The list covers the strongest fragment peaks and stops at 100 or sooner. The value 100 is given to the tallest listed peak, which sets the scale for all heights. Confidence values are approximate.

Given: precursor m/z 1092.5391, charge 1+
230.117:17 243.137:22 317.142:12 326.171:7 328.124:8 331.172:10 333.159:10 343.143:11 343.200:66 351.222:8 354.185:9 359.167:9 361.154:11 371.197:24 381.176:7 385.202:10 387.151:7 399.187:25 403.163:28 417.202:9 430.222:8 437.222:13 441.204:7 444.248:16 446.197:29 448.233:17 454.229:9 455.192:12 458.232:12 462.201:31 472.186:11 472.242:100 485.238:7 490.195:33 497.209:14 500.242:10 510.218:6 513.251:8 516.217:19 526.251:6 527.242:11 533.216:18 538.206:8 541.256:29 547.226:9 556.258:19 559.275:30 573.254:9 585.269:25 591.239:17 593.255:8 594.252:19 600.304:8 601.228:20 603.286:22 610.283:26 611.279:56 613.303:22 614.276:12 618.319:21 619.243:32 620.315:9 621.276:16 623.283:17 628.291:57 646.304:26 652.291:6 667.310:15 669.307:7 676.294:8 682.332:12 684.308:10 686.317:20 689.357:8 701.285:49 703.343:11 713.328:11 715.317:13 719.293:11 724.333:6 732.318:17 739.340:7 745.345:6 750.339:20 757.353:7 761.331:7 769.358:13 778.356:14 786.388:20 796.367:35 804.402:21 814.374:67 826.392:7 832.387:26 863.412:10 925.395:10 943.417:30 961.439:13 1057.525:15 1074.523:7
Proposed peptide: TQLESSWEL
Estimated probability: 0.99
Calculated monoisotopic mass: 1091.5135 Da; Precursor mass error: +16.8 ppm; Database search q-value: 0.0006; Source protein: E3 ubiquitin-protein ligase HECTD1 (HECTD1, Q9ULT8); Location: 864-872; Residues the ladder does not order: T1-Q2
Peak assignments: b4 (472.242), b7-H2O (814.374), b3 (343.200), b6-H2O (628.291), ESSW internal (490.195), b5 (559.275), b8-H2O (943.417), b5-H2O (541.256), SWE internal (403.163), b7 (832.387), b6 (646.304), QLE internal (371.197), y5-H2O (603.286), y2-H2O (243.137), a7 (804.402), a6 (618.319), y6 (750.339), y6-H2O (732.318), b2 (230.117), y5 (621.276), a4 (444.248), b8 (961.439), QLES internal (458.232), SSW-H2O internal (343.143), SSW internal (361.154), y7 (863.412), LESS internal (417.202), b4-H2O (454.229), p-H2O (1074.523)

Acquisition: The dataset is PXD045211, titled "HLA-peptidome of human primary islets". The sample derives from Homo sapiens. Conditions of this sample: material: pancreatic islets; clinical group: non-diabetic donor; treatment: none (untreated); extract: HLA class I-bound peptides (W6/32 immunoprecipitation). Note that the peptides were measured with no protease digestion. The mass spectrometer used for acquisition was timsTOF SCP.